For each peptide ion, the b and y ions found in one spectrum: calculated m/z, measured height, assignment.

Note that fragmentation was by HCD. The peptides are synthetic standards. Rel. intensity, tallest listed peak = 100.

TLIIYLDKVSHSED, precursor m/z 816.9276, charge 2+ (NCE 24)
mz 215.14 intensity 79 (b2), mz 328.22 intensity 100 (b3), mz 350.12 intensity 7 (y3),
mz 441.31 intensity 36 (b4), mz 487.18 intensity 20 (y4), mz 574.21 intensity 24 (y5),
mz 596.78 intensity 12 (y10²⁺), mz 604.37 intensity 18 (b5), mz 642.37 intensity 31 (b11²⁺),
mz 653.32 intensity 49 (y11²⁺), mz 673.28 intensity 9 (y6), mz 685.89 intensity 35 (b12²⁺),
mz 709.86 intensity 76 (y12²⁺), mz 717.45 intensity 9 (b6), mz 750.41 intensity 49 (b13²⁺),
mz 766.40 intensity 10 (y13²⁺), mz 801.37 intensity 15 (y7), mz 832.48 intensity 8 (b7),
mz 916.40 intensity 35 (y8), mz 1029.48 intensity 45 (y9), mz 1059.64 intensity 21 (b9),
mz 1146.68 intensity 12 (b10), mz 1192.55 intensity 77 (y10), mz 1305.63 intensity 45 (y11),
mz 1418.72 intensity 11 (y12)

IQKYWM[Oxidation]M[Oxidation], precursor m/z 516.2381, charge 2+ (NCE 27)
mz 166.05 intensity 29 (y1), mz 242.15 intensity 61 (b2), mz 313.09 intensity 26 (y2),
mz 370.24 intensity 6 (b3), mz 433.72 intensity 2 (b6²⁺), mz 459.70 intensity 12 (y6²⁺),
mz 499.17 intensity 11 (y3), mz 533.31 intensity 9 (b4), mz 662.23 intensity 14 (y4),
mz 719.39 intensity 6 (b5), mz 790.33 intensity 100 (y5), mz 866.42 intensity 9 (b6),
mz 918.38 intensity 51 (y6)

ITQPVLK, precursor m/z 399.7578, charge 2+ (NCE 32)
mz 147.11 intensity 14 (y1), mz 215.14 intensity 11 (b2), mz 260.20 intensity 37 (y2),
mz 359.27 intensity 7 (y3), mz 456.32 intensity 100 (y4), mz 539.32 intensity 5 (b5),
mz 584.38 intensity 8 (y5), mz 685.42 intensity 62 (y6)